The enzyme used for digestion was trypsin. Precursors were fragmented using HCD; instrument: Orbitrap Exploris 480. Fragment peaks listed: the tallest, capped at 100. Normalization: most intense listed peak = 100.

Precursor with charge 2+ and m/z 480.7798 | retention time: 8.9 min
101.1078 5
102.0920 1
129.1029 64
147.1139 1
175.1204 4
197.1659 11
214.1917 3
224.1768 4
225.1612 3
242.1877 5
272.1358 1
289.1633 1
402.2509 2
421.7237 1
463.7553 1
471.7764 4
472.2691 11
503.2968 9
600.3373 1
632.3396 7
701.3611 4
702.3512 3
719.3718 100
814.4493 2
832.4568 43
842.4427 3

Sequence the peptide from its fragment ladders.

The precursor, m/z 480.7798 with charge state 2+, has neutral mass 959.545 Da.

Start at 19.018 (water plus a proton) and follow the y series from the C-terminus:
y1 175.1204: +156.1026 = R
y2 289.1633: +114.0429 = N
y3 402.2509: +113.0876 = L/I
y4 503.2968: +101.0459 = T
y5 632.3396: +129.0428 = E
y6 719.3718: +87.0322 = S
y7 832.4568: +113.0850 = L/I
Step from the final y ion to the whole peptide (MH+): 128.10 = K

For the matched peptide, KISETLNR, the calculated mass is 959.540 Da. The masses do not tell L from I, so that choice is not read from the ladders.

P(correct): 99%
Assignments:
a1 101.11
y1 175.12
a2 214.19
b2-H2O 224.18
b2-NH3 225.16
b2 242.19
y2-NH3 272.14
y2 289.16
y3 402.25
precursor-H2O^2 471.78
precursor-NH3^2 472.27
y4 503.30
y5 632.34
y6-H2O 701.36
y6-NH3 702.35
y6 719.37
y7-H2O 814.45
y7 832.46